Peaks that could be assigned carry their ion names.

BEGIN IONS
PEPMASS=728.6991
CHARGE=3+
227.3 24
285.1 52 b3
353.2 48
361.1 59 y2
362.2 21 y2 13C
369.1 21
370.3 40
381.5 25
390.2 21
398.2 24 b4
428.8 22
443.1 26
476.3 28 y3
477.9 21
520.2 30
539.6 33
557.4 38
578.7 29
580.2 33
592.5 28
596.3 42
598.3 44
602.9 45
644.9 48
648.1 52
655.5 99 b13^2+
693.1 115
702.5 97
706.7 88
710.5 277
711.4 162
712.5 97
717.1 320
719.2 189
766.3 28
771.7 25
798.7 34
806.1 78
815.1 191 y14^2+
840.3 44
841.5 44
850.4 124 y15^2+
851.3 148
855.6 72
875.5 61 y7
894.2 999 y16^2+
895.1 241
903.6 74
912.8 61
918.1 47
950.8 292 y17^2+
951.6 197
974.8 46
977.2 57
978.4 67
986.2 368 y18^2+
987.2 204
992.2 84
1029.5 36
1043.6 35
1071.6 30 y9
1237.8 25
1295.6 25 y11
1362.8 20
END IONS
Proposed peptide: VNALSASFVHSPVGENVDWR (confidence 0.99)
Modified residues: none | Theoretical neutral mass: 2183.0760 Da | Precursor mass error: -0.2 ppm | Intensity explained: 39% | Bond coverage: 10 of 19 | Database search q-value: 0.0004 | Measured neutral mass: 2183.075 Da

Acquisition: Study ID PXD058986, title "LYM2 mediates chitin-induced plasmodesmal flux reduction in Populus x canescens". Sample from Populus tremula x Populus alba. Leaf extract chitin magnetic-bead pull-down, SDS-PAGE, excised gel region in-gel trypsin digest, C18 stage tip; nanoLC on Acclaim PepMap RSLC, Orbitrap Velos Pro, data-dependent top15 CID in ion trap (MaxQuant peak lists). Recorded for this sample: strain: INRA 717-1B4; material: leaf; extract: chitin bead affinity pull-down, SDS-PAGE gel slice in-gel tryptic digest. Protein cleavage by trypsin. The peptides were measured on LTQ Orbitrap Velos. The fragment scans are low resolution (about ±0.5 m/z).